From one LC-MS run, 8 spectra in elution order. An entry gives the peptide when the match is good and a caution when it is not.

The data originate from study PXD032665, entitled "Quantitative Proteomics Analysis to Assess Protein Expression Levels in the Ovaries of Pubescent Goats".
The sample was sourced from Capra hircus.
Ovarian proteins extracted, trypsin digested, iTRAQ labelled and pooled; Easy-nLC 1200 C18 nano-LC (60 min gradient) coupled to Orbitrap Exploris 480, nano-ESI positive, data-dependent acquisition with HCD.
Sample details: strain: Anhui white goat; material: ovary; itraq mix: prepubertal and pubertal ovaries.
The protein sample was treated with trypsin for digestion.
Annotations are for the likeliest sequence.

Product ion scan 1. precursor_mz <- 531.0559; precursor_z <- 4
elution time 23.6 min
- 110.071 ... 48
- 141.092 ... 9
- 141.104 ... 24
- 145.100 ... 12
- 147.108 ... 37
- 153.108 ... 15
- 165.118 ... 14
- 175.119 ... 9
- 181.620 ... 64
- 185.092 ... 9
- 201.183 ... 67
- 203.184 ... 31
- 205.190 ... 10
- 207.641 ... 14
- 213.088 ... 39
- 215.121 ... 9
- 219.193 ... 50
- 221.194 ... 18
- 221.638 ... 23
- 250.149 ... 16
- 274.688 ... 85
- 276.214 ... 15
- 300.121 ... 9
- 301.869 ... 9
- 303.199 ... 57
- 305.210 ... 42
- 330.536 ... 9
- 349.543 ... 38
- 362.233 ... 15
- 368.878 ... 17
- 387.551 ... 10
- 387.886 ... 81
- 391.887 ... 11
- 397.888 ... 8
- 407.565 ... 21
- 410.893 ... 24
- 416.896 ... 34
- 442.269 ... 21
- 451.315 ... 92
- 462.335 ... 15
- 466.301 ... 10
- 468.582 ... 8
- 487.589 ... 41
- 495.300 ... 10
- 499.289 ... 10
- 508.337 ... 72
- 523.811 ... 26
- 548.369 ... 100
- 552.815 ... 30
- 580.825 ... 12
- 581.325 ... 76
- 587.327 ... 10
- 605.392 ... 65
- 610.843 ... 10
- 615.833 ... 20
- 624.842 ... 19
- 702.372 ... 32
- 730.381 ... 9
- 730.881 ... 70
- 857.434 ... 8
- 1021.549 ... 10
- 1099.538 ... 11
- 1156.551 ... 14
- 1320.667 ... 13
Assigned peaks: 451.315 -> y1; 548.369 -> y2; 274.688 -> y2²⁺; 499.289 -> b1; 250.149 -> b1²⁺; 466.301 -> b2²⁺; 523.811 -> b3²⁺; 349.543 -> b3³⁺; 581.325 -> b4²⁺; 387.886 -> b4³⁺; 624.842 -> b5²⁺; 416.896 -> b5³⁺; 730.881 -> b7²⁺; 487.589 -> b7³⁺; 615.833 -> b5-H2O²⁺; 185.092 -> internal SP; 213.088 -> internal PD; 110.071 -> Imm-H; 305.210 -> cleaved tag
Rank 1: [+304.2054]-H[+57.0215]K[+304.2054]DDSPDLPK[+304.2054] (prob. 45%); alternatively [+304.2054]-HK[+304.2054]D[+57.0215]DSPDLPK[+304.2054] (prob. 25%); alternatively [+304.2054]-HK[+304.2054]DD[+57.0215]SPDLPK[+304.2054] (prob. 5%)
These differ only in where the modification sits.

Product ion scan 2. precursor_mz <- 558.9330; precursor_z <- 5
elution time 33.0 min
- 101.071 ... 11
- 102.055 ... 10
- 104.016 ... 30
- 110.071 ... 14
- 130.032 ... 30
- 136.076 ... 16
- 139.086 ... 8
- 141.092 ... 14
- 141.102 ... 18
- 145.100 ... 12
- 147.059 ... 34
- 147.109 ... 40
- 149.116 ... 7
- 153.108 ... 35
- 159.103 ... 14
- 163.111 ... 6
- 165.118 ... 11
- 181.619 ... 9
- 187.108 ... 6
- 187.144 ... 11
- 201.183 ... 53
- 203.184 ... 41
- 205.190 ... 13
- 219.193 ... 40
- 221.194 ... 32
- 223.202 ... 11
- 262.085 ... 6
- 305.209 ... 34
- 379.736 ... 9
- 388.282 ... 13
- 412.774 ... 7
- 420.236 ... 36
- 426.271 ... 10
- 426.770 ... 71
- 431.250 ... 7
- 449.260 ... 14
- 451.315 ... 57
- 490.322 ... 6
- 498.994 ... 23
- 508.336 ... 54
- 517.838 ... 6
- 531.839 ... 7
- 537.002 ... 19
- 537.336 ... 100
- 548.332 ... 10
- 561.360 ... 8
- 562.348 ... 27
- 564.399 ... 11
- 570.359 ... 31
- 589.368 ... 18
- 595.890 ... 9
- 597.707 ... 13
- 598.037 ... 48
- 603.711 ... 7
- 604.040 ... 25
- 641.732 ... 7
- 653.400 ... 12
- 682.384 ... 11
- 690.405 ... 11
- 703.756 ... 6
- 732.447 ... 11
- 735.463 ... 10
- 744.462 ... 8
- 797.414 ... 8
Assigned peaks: 451.315 -> y1; 508.336 -> y2; 682.384 -> y3; 797.414 -> y4; 420.236 -> b1; 426.770 -> b2²⁺; 531.839 -> b4²⁺; 498.994 -> b5³⁺; 537.336 -> b6³⁺; 570.359 -> b7³⁺; 604.040 -> b8³⁺; 641.732 -> b9³⁺; 703.756 -> b11³⁺; 305.209 -> cleaved tag
Rank 1: [+304.2054]-DK[+304.2054]PLK[+304.2054]DVTIADC[+71.0371]GK[+304.2054] (prob. 90%)
PTMs: an iTRAQ 8-plex tag on the N-terminus, an iTRAQ 8-plex tag on K2, an iTRAQ 8-plex tag on K5, propionamide on C12 and an iTRAQ 8-plex tag on K14
Mass error: -3.9 ppm
Protein: Peptidyl-prolyl cis-trans isomerase (PPIB, A0A8C2NNV8)

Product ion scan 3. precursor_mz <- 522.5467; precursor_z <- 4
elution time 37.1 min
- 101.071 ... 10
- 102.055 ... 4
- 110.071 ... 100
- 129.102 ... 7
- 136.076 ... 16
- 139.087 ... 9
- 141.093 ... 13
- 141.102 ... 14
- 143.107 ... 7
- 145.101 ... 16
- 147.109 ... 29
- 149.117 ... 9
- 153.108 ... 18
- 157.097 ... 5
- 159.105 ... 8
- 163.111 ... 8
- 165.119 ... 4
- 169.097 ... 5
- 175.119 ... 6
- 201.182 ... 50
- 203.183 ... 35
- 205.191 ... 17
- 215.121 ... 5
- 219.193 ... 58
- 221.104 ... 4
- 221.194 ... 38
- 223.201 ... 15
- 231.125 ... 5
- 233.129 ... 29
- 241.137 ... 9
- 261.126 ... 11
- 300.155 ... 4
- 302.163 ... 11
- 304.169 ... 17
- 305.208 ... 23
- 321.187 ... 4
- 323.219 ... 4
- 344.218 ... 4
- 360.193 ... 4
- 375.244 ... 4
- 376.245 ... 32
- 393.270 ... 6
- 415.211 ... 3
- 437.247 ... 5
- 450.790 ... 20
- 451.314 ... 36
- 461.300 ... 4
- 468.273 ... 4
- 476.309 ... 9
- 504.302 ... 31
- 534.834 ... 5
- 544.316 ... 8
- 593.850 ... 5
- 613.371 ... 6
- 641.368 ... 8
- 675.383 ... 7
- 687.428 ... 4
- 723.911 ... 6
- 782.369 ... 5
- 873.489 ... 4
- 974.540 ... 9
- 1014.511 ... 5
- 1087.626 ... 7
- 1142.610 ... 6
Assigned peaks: none made
Rank 1: not identified

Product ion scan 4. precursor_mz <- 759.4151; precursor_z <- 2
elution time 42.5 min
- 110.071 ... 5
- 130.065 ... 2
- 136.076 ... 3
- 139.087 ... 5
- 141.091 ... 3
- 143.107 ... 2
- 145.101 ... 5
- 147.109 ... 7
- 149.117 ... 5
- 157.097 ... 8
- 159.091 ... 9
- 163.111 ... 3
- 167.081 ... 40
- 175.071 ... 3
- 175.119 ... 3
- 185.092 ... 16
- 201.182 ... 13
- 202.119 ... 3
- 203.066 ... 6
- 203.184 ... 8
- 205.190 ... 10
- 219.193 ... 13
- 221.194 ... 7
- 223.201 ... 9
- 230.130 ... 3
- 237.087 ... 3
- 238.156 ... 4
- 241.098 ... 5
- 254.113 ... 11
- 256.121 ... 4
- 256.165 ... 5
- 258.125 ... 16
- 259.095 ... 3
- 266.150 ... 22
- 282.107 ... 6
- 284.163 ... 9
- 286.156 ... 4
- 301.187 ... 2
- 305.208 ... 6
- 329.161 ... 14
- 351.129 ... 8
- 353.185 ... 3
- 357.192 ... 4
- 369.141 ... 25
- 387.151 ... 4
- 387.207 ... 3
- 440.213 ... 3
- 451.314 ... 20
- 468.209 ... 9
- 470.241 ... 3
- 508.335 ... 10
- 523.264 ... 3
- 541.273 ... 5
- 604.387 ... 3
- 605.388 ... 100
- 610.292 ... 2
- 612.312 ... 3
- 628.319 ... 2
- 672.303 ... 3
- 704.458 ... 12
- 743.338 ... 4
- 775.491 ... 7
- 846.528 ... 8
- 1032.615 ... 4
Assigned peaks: 451.314 -> y1; 508.335 -> y2; 605.388 -> y3; 704.458 -> y4; 775.491 -> y5; 846.528 -> y6; 1032.615 -> y7; 203.066 -> b2; 387.151 -> b4; 672.303 -> b6; 743.338 -> b7; 282.107 -> b3-H2O; 369.141 -> b4-H2O; 468.209 -> b5-H2O; 175.071 -> a2; 157.097 -> internal SP-CO; 167.081 -> internal SP-H2O; 185.092 -> internal SP; 286.156 -> internal VW; 329.161 -> internal WAA; 357.192 -> internal VWA; 470.241 -> internal PSVW; 541.273 -> internal PSVWA; 612.312 -> internal PSVWAA; 159.091 -> Imm-W
Rank 1: DSPSVWAAVPGK[+304.2054] (prob. 99%)
PTMs: an iTRAQ 8-plex tag on K12
Mass error: -2.4 ppm

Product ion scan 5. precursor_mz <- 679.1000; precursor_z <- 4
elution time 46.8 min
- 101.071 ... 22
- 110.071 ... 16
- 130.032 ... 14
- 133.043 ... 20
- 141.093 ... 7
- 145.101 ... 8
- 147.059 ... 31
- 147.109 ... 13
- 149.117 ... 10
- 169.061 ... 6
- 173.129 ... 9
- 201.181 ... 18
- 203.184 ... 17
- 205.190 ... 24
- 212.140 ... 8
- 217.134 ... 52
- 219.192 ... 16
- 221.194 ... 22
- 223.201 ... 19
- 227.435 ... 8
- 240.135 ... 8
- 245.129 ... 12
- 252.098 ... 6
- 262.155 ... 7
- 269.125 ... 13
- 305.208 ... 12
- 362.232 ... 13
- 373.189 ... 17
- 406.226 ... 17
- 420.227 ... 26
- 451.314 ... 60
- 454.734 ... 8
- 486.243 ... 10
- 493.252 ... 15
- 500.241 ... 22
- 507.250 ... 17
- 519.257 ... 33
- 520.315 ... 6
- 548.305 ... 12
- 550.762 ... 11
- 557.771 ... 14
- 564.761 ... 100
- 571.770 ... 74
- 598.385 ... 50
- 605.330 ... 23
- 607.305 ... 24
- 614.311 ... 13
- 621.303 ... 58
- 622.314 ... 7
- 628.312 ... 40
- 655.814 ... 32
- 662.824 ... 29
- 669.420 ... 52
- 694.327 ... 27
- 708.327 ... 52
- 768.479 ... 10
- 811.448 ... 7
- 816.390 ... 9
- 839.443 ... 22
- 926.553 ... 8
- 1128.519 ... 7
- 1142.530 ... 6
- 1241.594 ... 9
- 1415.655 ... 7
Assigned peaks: 451.314 -> y1; 598.385 -> y2; 669.420 -> y3; 768.479 -> y4; 926.553 -> y6; 362.232 -> b1; 548.305 -> b2; 605.330 -> b3; 839.443 -> b5; 420.227 -> b5²⁺; 500.241 -> b6²⁺; 1142.530 -> b7; 571.770 -> b7²⁺; 628.312 -> b8²⁺; 1415.655 -> b9; 708.327 -> b9²⁺; 520.315 -> a2; 811.448 -> a5; 101.071 -> Imm-Q; 110.071 -> Imm-H; 133.043 -> Imm-C(cam)
Rank 1: [+304.2054]-GWGPHC[+57.0215]E[+14.0157]IC[+57.0215]PFQGTVAFK[+304.2054] (prob. 85%)
PTMs: an iTRAQ 8-plex tag on the N-terminus, carbamidomethylation on C6, methylation on E7, carbamidomethylation on C9 and an iTRAQ 8-plex tag on K18
Mass error: -2.1 ppm

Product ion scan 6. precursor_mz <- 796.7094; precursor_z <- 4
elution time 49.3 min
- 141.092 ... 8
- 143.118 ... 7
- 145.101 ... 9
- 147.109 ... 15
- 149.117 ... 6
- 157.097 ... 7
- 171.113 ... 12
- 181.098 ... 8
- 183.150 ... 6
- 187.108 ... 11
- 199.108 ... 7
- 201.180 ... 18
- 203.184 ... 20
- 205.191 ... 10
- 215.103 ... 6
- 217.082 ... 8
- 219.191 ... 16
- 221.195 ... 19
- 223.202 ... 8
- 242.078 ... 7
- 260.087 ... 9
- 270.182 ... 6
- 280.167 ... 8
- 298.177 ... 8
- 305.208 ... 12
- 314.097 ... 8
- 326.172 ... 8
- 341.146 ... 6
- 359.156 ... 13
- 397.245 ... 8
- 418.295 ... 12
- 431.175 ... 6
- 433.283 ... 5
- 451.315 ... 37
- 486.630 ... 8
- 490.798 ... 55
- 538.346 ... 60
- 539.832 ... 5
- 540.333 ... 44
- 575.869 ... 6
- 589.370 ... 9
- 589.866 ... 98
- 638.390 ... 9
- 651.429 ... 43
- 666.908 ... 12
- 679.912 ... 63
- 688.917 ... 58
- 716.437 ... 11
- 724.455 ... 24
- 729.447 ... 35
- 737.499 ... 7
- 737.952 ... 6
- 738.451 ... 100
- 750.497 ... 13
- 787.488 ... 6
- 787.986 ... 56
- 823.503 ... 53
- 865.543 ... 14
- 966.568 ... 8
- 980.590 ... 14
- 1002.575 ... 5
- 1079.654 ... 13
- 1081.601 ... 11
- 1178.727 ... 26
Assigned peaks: 451.315 -> y1; 538.346 -> y2; 651.429 -> y3; 750.497 -> y4; 966.568 -> y6; 1081.601 -> y7; 433.283 -> b2²⁺; 980.590 -> b3; 490.798 -> b3²⁺; 1079.654 -> b4; 540.333 -> b4²⁺; 1178.727 -> b5; 589.866 -> b5²⁺; 638.390 -> b6²⁺; 688.917 -> b7²⁺; 738.451 -> b8²⁺; 787.986 -> b9²⁺; 823.503 -> b10²⁺; 1002.575 -> b14²⁺; 679.912 -> b7-H2O²⁺; 729.447 -> b8-H2O²⁺; 143.118 -> internal VA-CO; 157.097 -> internal VG; 171.113 -> internal VA; 187.108 -> internal N[+0.9840]V-CO; 199.108 -> internal PT; 215.103 -> internal N[+0.9840]V; 217.082 -> internal DT; 260.087 -> internal GSD; 359.156 -> internal VGSD; 397.245 -> internal VVPT; 431.175 -> internal DVDT; 305.208 -> cleaved tag
Rank 1: [+304.2054]-K[+304.2054]QN[+0.9840]VVPTVVAVGSDVDTDVLSK[+304.2054] (prob. 98%)
PTMs: an iTRAQ 8-plex tag on the N-terminus, an iTRAQ 8-plex tag on K1, deamidation on N3 and an iTRAQ 8-plex tag on K22
Mass error: -2.6 ppm
Protein: Collagen alpha-2(VI) chain (COL6A2, A0A8C2NYL9)

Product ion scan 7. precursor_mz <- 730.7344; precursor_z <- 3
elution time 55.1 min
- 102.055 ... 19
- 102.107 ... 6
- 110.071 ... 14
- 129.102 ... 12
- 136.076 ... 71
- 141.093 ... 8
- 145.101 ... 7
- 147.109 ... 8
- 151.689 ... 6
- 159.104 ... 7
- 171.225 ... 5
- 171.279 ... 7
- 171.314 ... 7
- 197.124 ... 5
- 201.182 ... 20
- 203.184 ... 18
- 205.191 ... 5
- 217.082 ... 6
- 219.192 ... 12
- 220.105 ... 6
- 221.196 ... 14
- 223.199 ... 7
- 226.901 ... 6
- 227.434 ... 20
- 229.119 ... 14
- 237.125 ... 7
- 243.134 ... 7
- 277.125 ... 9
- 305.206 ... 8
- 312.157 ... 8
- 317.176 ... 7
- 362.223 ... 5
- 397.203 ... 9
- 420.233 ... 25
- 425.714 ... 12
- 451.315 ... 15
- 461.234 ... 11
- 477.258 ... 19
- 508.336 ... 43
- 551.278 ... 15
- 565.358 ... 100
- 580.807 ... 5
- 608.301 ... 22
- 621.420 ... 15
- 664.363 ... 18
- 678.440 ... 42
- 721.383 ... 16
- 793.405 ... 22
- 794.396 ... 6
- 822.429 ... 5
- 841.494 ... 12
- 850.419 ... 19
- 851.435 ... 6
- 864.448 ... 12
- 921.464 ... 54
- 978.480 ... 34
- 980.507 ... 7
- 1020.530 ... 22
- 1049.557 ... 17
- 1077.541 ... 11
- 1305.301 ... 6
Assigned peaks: 451.315 -> y1; 508.336 -> y2; 621.420 -> y3; 477.258 -> b1; 608.301 -> b2; 721.383 -> b3; 850.419 -> b4; 921.464 -> b5; 978.480 -> b6; 1077.541 -> b7; 822.429 -> a4; 1049.557 -> a7; 102.055 -> Imm-E; 136.076 -> Imm-Y
Rank 1: [+304.2054]-D[+57.0215]MLEAGVLDTYLGK[+304.2054] (prob. 35%); alternatively [+304.2054]-DMLE[+57.0215]AGVLDTYLGK[+304.2054] (prob. 15%); alternatively [+304.2054]-DM[+57.0215]LEAGVLDTYLGK[+304.2054] (prob. 10%); alternatively [+304.2054]-DMLEAGVLD[+57.0215]TYLGK[+304.2054] (prob. 10%)
These differ only in where the modification sits.

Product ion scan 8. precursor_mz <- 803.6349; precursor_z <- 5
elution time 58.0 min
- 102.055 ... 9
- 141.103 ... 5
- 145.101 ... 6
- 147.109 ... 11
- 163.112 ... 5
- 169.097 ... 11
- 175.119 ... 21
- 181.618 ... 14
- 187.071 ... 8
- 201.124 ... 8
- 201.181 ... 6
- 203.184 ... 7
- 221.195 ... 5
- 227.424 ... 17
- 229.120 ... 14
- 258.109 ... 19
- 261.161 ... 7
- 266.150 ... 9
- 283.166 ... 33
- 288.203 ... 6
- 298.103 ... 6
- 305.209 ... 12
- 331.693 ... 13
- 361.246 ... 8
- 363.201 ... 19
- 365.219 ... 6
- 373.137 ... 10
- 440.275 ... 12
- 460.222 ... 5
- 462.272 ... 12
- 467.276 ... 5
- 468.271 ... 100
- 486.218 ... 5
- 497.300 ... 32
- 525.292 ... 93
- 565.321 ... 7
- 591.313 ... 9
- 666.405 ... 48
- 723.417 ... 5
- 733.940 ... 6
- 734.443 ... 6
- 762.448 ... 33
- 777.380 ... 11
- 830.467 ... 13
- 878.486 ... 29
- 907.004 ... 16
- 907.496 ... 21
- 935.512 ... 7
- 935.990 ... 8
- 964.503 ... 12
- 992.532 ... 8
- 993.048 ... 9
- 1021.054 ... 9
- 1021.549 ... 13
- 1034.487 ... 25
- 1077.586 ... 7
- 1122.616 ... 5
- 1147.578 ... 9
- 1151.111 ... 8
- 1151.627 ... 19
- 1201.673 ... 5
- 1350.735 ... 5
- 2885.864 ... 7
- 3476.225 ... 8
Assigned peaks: 175.119 -> y1; 288.203 -> y2; 666.405 -> y6; 935.512 -> y8; 733.940 -> y10²⁺; 762.448 -> y11²⁺; 907.004 -> y14²⁺; 964.503 -> y15²⁺; 1021.054 -> y16²⁺; 1077.586 -> y17²⁺; 1151.111 -> y18²⁺; 468.271 -> b1; 565.321 -> b2; 830.467 -> b5; 440.275 -> a1; 258.109 -> internal ADA; 266.150 -> internal PPA; 363.201 -> internal PPPA; 365.219 -> internal PPAV; 373.137 -> internal DAAD; 462.272 -> internal PPPAV; 591.313 -> internal PPPAVE; 102.055 -> Imm-E; 305.209 -> cleaved tag; 734.443 -> y10²⁺ isotope; 1021.549 -> y16²⁺ isotope
Rank 1: [+304.2054]-YPPPAVEADAADIVFLIDSSDGVK[+304.2054]PD[+57.0215]GIAHIR (prob. 25%); alternatively [+304.2054]-YPPPAVEADAADIVFLIDSSDGVK[+304.2054]PDGIAH[+57.0215]IR (prob. 5%)
These differ only in where the modification sits.